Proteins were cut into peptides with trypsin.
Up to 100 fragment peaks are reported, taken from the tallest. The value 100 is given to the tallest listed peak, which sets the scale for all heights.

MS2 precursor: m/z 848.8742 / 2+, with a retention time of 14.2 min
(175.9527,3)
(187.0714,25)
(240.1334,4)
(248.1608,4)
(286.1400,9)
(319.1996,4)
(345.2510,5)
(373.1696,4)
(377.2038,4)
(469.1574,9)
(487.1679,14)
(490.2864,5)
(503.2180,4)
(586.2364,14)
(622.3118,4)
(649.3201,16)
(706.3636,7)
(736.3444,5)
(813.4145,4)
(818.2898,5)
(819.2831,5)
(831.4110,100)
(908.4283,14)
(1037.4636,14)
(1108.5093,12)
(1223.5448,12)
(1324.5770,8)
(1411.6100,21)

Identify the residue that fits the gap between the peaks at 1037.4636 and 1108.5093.
Measured gap 71.0457 versus residue mass 71.0371: a match to alanine (A).

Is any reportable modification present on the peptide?
No, none to report.

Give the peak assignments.
248.16 y2 | 377.20 y3 | 490.29 y4 | 706.36 y6 | 908.43 y8 | 1037.46 y9 | 1108.51 y10 | 1324.58 y12 | 1411.61 y13 | 187.07 b2 | 286.14 b3 | 373.17 b4

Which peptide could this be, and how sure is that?
DAVSTDAESDSELETK, 0.99

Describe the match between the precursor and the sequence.
Error in ppm: +0.9 (calculated m/z 848.8734).